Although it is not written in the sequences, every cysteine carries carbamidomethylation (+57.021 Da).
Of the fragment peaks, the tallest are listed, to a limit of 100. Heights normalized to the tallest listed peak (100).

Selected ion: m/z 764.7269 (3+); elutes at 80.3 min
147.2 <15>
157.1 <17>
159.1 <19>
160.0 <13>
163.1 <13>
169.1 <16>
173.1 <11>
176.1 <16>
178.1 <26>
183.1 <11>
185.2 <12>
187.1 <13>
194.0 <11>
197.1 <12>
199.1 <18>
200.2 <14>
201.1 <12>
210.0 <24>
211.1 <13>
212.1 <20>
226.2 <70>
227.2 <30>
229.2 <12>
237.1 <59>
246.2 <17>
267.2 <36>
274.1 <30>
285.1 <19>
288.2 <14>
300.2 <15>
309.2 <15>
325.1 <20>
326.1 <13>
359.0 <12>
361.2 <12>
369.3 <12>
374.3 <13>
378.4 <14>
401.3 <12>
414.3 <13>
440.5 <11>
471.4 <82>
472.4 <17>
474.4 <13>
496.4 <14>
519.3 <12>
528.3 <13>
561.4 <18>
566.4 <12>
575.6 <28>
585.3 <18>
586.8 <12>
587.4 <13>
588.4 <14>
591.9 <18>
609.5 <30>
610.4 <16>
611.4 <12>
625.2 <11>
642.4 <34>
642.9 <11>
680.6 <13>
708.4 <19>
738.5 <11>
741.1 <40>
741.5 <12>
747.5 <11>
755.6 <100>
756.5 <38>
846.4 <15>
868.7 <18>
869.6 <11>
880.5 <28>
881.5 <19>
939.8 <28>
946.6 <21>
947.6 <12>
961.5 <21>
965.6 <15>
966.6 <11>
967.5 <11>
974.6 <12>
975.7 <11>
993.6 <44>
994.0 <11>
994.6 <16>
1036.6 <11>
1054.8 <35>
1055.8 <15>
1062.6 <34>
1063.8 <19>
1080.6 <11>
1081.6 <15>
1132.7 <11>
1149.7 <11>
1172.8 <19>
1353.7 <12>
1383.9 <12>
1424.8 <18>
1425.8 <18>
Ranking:
1. FFEHFGDLSSADAILGNPKVK | firm, 99%
Formula: C106H158N26O31
Precursor error: +0.1 ppm
Explained intensity: 36%
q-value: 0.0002
Assigned peaks:
y7: 755.6
y4: 471.4
b8: 993.6
y7 M+1: 756.5
a2: 267.2
y10: 1054.8
y6: 642.4
b9-H2O: 1062.6
b7: 880.5
y9: 939.8
b5: 708.4
b7 M+1: 881.5
b13: 1424.8
b13 M+1: 1425.8
b4: 561.4
y8: 868.7
y2: 246.2
y4 M+1: 472.4
y1: 147.2
y10 M+1: 1055.8
y3 or b6-H2O²⁺: 374.3
b12: 1353.7
y8 M+1: 869.6
b6-H2O: 747.5
b9: 1080.6
b10-H2O: 1149.7

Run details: Proteins were digested with trypsin. The method of fragmentation was HCD. Low-resolution MS/MS; allow 0.5 m/z on fragment masses.